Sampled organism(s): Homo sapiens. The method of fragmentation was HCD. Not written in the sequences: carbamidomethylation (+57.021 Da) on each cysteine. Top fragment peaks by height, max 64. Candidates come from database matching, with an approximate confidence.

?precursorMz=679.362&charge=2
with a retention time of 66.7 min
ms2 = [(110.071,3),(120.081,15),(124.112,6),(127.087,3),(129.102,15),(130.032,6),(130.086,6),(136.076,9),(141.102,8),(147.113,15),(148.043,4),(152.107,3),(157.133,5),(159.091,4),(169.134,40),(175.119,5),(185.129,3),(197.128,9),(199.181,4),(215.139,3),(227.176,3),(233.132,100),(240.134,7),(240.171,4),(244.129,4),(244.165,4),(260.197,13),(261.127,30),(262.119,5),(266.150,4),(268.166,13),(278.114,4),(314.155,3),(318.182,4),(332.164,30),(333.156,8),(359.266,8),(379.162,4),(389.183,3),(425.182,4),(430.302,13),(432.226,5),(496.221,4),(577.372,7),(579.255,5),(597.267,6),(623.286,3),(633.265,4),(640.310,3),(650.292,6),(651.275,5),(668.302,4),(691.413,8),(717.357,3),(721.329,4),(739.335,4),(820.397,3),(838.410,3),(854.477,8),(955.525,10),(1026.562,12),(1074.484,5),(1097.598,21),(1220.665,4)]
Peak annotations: 147.113 y1; 260.197 y2; 359.266 y3; 430.302 y4; 577.372 y5; 691.413 y6; 854.477 y7; 955.525 y8; 1026.562 y9; 1097.598 y10; 261.127 b2; 332.164 b3; 129.102 y1-H2O; 130.086 y1-NH3; 197.128 b2-CH4SO; 268.166 b3-CH4SO; 314.155 b3-H2O; 717.357 b7-CH4SO; 233.132 a2; 157.133 int(IA-CO); 185.129 int(IA); 244.129 int(AAT); 262.119 int(NF); 278.114 int(YN); 318.182 int(FAV); 333.156 int(NFA); 379.162 int(TYN); 425.182 int(YNF); 432.226 int(NFAV); 496.221 int(YNFA); 120.081 immonium F; 136.076 immonium Y
Rank 1: M[Oxidation]IAATYNFAVLK, 99%
Modifications: oxidation on M1
Molecular formula: C63H100N14O17S
Protein's organism: Homo sapiens
Precursor neutral mass: 1356.709 Da
Order taken from the database: M1-I2